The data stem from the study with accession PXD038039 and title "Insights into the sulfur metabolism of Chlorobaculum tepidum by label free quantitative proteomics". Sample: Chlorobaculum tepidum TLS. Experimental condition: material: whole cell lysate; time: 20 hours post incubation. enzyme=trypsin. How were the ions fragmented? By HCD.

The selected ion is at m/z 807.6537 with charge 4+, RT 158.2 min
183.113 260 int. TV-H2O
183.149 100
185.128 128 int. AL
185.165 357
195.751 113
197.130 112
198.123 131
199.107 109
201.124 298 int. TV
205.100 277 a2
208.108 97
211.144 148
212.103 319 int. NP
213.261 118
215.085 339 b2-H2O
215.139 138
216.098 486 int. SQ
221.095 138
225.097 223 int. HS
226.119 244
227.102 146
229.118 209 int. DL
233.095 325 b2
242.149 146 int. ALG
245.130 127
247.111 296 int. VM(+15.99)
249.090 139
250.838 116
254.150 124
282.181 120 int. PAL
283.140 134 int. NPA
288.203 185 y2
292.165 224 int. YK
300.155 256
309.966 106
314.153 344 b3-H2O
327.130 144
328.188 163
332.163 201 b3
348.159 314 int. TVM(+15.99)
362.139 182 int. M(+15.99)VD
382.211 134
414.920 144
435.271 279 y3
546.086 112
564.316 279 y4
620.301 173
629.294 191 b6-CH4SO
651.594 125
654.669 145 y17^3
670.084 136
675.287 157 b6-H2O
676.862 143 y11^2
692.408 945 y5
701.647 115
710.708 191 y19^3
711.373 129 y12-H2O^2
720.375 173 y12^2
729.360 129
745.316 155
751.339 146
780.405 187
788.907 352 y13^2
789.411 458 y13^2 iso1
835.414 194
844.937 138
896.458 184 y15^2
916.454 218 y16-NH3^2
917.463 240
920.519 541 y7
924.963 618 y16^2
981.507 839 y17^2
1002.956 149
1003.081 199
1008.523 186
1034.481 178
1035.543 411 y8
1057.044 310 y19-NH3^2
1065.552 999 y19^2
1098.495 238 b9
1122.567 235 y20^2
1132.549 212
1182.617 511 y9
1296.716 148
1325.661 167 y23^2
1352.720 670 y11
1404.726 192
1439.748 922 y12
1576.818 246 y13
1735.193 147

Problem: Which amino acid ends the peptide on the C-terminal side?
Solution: It is arginine (R).

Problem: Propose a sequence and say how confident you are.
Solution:
* MTVM(+15.99)VDYKNPALGSQHSGLFDLDKEFLR (firm)

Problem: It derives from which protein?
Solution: Bifunctional enzyme LpxC/FabZ (lpxC/fabZ, Q8KBX0), residues 157 to 184.

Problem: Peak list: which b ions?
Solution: b2, b3 and b9.

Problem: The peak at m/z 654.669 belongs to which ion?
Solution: The identity of the m/z 654.669 peak is y17^3: the last 17 residues (LGSQHSGLFDLDKEFLR), charge 3+.